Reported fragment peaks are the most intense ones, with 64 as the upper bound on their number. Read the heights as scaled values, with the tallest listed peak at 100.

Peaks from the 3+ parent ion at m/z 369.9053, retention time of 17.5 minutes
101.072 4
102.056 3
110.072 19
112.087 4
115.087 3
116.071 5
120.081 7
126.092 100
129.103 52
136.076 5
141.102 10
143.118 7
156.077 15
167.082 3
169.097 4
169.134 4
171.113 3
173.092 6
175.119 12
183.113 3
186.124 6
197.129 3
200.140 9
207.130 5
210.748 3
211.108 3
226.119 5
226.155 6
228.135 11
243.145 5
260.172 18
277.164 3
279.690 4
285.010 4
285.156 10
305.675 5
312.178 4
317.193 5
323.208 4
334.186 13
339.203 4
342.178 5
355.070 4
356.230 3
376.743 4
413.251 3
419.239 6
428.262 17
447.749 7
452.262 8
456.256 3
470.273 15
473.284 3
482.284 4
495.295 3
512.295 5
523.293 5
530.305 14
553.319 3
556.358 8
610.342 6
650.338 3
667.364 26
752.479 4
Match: KNLPVKGPVR (very likely, 90%)
Monoisotopic mass: 1106.6924 Da
Intensity explained: 13%
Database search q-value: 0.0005
Order not shown by the fragments: K1-N2, P4-V5, P8-V9
Peak assignments: 112.087 = imm(R-NH3) | 175.119 = y1 | 186.124 = y3++ | 226.119 = b2-NH3 | 243.145 = b2 | 339.203 = b3-NH3 | 356.230 = b3 | 376.743 = y7++ | 428.262 = y4 | 556.358 = y5 | 752.479 = y7

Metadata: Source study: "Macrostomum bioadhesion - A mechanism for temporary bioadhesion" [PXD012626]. Origin (species): Macrostomum lignano. Sample conditions: strain: DV1; material: tail tissue; extract: deglycosylated. Peptides were produced with Lys-N as the protease. Acquisition: HCD on Q Exactive.